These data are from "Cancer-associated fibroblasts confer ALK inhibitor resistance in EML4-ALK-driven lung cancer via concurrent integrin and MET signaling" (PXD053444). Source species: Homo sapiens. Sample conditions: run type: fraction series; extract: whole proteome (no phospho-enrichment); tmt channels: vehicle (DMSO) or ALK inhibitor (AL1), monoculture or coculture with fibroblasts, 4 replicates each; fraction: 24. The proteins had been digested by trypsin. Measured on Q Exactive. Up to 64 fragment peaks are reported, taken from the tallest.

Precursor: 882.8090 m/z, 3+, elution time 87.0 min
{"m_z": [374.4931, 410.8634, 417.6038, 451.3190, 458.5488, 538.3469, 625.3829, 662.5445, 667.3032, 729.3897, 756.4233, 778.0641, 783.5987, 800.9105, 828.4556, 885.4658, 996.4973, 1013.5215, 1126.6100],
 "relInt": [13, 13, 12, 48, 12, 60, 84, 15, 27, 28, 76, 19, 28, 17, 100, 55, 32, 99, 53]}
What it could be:
1. [+304.2071]-YFNVHELEALLQEMSSK[+304.2071] (99%)
Modifications: a TMTpro tag on the N-terminus and a TMTpro tag on K17 | Chemical formula: C107[13C]14H190N24[15N]4O35S | Precursor mass error: +1.2 ppm | Share of listed intensity explained: 80% | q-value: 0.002 | From protein: Transport and Golgi organization protein 1 homolog (MIA3, Q5JRA6) | Protein positions: 942-958 | Taxon: Homo sapiens
Peak labels:
ion	m/z
y1	451.3190
y2	538.3469
y3	625.3829
y4	756.4233
y5	885.4658
y6	1013.5215
y7	1126.6100
b3	729.3897
b4	828.4556
y6-NH3	996.4973